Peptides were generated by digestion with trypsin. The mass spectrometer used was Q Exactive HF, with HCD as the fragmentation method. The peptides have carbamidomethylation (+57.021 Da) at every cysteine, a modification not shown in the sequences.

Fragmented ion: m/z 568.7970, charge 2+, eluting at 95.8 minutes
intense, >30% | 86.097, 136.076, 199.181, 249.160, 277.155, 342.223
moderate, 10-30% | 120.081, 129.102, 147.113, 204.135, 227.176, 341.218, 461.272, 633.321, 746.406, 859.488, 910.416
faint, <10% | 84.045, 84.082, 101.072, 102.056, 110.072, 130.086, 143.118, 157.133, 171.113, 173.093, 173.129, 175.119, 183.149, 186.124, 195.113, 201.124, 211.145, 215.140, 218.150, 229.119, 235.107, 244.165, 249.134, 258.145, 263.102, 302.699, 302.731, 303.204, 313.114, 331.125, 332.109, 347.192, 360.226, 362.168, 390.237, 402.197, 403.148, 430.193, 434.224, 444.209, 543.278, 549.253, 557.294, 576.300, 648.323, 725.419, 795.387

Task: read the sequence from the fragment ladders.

Neutral mass 1135.579 Da (precursor m/z 568.7970, 2+).

y ions in order from the C-terminus, measured from water plus a proton (19.018):
y1 147.113: +128.095 = K
y2 218.150: +71.037 = A
y3 347.192: +129.042 = E
y4 434.224: +87.032 = S
y5 549.253: +115.029 = D
y6 648.323: +99.070 = V
y7 795.387: +147.064 = F
y8 910.416: +115.029 = D
MH+ minus the last y ion: 226.17 = possibly L/I + L/I

These singly charged ions give only part of the sequence: <gap 226.17>DFVDSEAK.

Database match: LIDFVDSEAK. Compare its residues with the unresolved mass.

- LI: calculated 226.168, observed 226.17
Calculated mass 1135.576 Da; observed 1135.579 Da.

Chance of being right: 0.99
Peak labels:
| m/z | ion |
|---|---|
| 84.045 | Imm-E-H2O |
| 84.082 | Imm-K-NH3 |
| 86.097 | Imm-L/I |
| 102.056 | Imm-E |
| 120.081 | Imm-F |
| 129.102 | y_1-H2O |
| 130.086 | y_1-NH3 |
| 147.113 | y_1 |
| 199.181 | a_2 |
| 201.124 | y_2-NH3 |
| 218.150 | y_2 |
| 227.176 | b_2 |
| 332.109 | internal DSE |
| 347.192 | y_3 |
| 362.168 | internal DFV |
| 403.148 | internal DSEA |
| 434.224 | y_4 |
| 549.253 | y_5 |
| 648.323 | y_6 |
| 795.387 | y_7 |
| 910.416 | y_8 |